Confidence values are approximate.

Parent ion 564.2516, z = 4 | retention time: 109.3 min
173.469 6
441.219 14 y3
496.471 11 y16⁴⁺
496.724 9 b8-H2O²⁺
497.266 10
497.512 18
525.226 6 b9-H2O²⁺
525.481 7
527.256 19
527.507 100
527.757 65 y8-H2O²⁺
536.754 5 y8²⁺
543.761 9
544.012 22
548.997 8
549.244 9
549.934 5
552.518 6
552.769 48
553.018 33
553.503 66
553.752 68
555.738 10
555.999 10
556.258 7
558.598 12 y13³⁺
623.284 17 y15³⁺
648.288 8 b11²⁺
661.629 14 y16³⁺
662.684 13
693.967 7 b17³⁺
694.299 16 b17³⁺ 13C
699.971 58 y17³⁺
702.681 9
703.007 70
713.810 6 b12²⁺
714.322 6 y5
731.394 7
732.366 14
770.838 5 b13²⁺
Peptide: (+43.01)-IDDGHRLC(+57.02)GDLMNC(+57.02)LHER
Est. probability: 0.35
Other contenders: something else (0.65)
Measured neutral mass: 2252.977 Da

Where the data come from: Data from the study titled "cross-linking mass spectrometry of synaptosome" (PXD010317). The biological source of the sample is Mus musculus. Conditions of this sample: run type: fraction series; strain: C57BL/6; material: hippocampus; extract: synaptosome fraction; treatment: DSSO cross-linking; fraction: SCX fraction 19. Proteins were cut into peptides with trypsin. The peptide ions were fragmented by CID; the mass spectrometer was LTQ Orbitrap Elite.